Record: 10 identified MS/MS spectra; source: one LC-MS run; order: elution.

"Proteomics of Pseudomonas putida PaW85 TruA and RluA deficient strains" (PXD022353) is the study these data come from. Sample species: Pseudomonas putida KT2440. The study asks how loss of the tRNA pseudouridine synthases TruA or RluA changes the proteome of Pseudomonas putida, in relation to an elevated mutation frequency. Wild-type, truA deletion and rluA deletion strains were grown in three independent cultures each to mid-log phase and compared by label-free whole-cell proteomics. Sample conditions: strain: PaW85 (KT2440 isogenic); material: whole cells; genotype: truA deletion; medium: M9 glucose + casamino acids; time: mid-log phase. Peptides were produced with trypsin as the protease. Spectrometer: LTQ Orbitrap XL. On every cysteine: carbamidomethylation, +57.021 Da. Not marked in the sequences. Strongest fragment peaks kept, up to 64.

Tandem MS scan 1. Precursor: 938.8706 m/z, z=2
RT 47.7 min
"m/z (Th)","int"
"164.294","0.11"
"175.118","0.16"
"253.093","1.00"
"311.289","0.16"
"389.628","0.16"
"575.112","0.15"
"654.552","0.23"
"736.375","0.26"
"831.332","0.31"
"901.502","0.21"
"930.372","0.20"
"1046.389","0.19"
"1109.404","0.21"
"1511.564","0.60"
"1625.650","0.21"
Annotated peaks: 175.12 is y1 +R, 831.33 is y6, 1109.40 is y8 +YD, 1511.56 is y12, 253.09 is b2 +HD, 1046.39 is b9, 930.37 is precursor-NH3^2
Ranking:
#1 HDLSEGEYDQCHACR	very likely

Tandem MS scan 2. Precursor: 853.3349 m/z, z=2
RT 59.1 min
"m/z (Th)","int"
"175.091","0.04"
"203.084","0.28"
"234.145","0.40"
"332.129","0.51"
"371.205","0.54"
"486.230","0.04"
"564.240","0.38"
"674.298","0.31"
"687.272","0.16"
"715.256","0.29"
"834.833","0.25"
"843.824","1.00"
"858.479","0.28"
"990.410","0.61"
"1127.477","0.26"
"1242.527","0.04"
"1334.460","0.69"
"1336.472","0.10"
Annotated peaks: 234.15 is y2 +SK, 371.21 is y3 +H, 486.23 is y4 +D, 674.30 is y6 +GM, 990.41 is y10, 1127.48 is y11 +H, 564.24 is y11^2, 687.27 is y13^2 +MD, 203.08 is b2 +MA, 332.13 is b3 +E, 715.26 is b6 +MDH, 1334.46 is b13, 175.09 is a2, 843.82 is precursor-H2O^2
Ranking:
#1 MAEMDHGGMAGMDHSK at M+1	very likely

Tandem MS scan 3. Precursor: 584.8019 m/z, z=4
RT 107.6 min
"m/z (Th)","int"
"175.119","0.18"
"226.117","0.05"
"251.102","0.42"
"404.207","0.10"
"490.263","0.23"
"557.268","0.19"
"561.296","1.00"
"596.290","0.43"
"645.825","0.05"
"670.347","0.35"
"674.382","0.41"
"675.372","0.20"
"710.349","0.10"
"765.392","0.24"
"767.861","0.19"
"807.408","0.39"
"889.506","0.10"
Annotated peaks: 175.12 is y1 +R, 490.26 is y4 +LSD, 561.30 is y5 +A, 674.38 is y6 +I, 765.39 is y14^2, 557.27 is b5, 670.35 is b6 +L, 807.41 is b7 +H, 404.21 is b7^2, 596.29 is b11^2, 645.83 is b12^2 +V, 710.35 is b13^2 +E, 767.86 is b14^2 +D
Ranking:
#1 RVDGELHPSEAVEDKIALSDR	near certain

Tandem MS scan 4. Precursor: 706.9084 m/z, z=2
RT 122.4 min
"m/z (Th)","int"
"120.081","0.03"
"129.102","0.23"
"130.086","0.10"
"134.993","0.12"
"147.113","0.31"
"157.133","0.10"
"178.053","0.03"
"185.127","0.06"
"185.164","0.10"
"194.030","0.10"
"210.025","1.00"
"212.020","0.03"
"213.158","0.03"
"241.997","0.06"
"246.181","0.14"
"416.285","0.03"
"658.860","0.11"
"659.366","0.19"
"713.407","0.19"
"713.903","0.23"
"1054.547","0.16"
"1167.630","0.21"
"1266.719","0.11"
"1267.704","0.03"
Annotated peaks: 147.11 is y1 +K, 246.18 is y2 +V, 416.29 is y4 +GL, 213.16 is b2 +VI, 1054.55 is b10, 1167.63 is b11 +L, 129.10 is y1-H2O, 130.09 is y1-NH3, 185.16 is a2
Ranking:
#1 VIAGREELEGLVK	very likely

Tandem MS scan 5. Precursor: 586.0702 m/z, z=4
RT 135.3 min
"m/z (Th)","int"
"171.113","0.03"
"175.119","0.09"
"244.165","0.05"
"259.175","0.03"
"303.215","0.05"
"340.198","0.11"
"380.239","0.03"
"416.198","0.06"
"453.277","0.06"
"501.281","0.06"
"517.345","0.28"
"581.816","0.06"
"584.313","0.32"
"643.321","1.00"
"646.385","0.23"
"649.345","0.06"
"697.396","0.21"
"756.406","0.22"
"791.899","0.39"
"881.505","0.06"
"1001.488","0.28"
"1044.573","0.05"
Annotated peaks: 175.12 is y1 +R, 303.22 is y2 +K, 517.35 is y4 +TI, 259.18 is y4^2, 646.39 is y5 +E, 380.24 is y6^2 +L, 649.35 is y11^2, 584.31 is b5, 697.40 is b6 +L, 1044.57 is b9 +LAY, 791.90 is b14^2, 340.20 is b6-H2O^2, 581.82 is precursor-NH3^4
Ranking:
#1 ARLNELLAYHTGQDLETIKR	very likely

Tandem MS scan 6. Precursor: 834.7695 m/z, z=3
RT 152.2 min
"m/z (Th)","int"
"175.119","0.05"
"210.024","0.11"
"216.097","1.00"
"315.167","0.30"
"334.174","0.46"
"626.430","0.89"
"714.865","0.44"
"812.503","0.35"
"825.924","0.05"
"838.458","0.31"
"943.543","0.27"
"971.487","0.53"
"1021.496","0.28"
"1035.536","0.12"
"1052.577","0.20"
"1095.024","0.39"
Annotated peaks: 175.12 is y1 +R, 626.43 is y5, 812.50 is y7 +AD, 943.54 is y8 +M, 825.92 is y14^2, 971.49 is y17^2 +PHG, 1035.54 is y18^2 +K, 334.17 is b3 +VAY, 714.87 is b13^2
Ranking:
#1 VAYVKPHGALYNDMMADPLKLR	very likely

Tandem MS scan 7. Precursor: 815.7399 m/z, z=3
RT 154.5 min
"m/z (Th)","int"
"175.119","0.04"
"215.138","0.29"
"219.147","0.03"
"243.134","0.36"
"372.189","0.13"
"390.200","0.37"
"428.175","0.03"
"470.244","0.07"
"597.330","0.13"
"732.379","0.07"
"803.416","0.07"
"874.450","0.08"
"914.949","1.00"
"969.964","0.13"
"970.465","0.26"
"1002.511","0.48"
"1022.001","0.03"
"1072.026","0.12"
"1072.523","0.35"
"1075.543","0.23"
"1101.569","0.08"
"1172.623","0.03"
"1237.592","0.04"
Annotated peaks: 175.12 is y1 +R, 470.24 is y4 +SHA, 732.38 is y6 +YV, 803.42 is y7 +A, 874.45 is y8 +A, 1002.51 is y10 +GA, 1101.57 is y11 +V, 1172.62 is y12 +A, 914.95 is y20^2, 243.13 is b2 +EL, 390.20 is b3 +F, 969.96 is y21-H2O^2, 970.47 is y21-NH3^2, 372.19 is b3-H2O, 215.14 is a2, 428.18 is internal PASGD
Ranking:
#1 ELFVQPASGDAGTAVGAAAYVSHAR	very likely

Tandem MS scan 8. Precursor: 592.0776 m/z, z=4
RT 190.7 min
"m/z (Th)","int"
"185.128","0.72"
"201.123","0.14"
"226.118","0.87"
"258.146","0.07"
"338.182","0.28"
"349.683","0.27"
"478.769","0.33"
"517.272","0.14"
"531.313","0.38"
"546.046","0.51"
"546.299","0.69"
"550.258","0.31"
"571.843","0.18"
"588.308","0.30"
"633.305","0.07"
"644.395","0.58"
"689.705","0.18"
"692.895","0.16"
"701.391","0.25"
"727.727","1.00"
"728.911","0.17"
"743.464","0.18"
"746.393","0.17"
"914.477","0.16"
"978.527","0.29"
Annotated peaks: 531.31 is y5, 644.40 is y6 +L, 743.46 is y7 +V, 571.84 is y11^2, 692.90 is y13^2 +NQ, 914.48 is y17^2, 978.53 is y18^2 +K, 727.73 is y20^3 +PQ, 546.05 is y20^4, 185.13 is b2 +LA, 258.15 is y2-H2O, 226.12 is internal PQ, 546.30 is y20^4 M+1
Ranking:
#1 LAPQKDWAANQGVDKVLAALEK	very likely

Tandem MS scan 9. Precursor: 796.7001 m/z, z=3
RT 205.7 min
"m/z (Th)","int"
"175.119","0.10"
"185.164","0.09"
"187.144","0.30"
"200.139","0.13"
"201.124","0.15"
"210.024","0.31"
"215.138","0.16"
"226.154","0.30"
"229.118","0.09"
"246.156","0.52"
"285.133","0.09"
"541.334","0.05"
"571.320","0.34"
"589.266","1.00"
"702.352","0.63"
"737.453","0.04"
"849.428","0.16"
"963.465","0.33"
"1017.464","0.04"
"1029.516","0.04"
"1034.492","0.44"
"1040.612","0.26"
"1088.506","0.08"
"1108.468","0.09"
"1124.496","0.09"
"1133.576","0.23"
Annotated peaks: 175.12 is y1 +R, 589.27 is y5, 702.35 is y6 +I, 849.43 is y7 +F, 963.47 is y8 +N, 1034.49 is y9 +A, 1133.58 is y10 +V, 215.14 is b2 +TL, 1108.47 is b9, 1017.46 is y9-NH3, 187.14 is a2
Ranking:
#1 TLYEEPCNTFVANFIGENNR	very likely

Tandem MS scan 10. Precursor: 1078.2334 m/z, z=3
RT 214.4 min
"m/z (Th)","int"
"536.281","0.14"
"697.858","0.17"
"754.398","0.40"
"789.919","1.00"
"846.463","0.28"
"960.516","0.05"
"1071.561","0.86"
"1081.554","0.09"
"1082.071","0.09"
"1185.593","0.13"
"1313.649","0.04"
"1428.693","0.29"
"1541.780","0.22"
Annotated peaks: 1071.56 is y10, 536.28 is y10^2, 1185.59 is y11 +N, 1313.65 is y12 +Q, 1428.69 is y13 +D, 1541.78 is y14 +I, 697.86 is b13^2, 754.40 is b14^2 +L, 789.92 is b15^2 +A, 846.46 is b16^2 +I, 960.52 is b18^2 +ID, 1081.55 is b20^2 +QN
Ranking:
#1 LSAHDLRPAQFSALAIIDQNPGLMQADLAR	very likely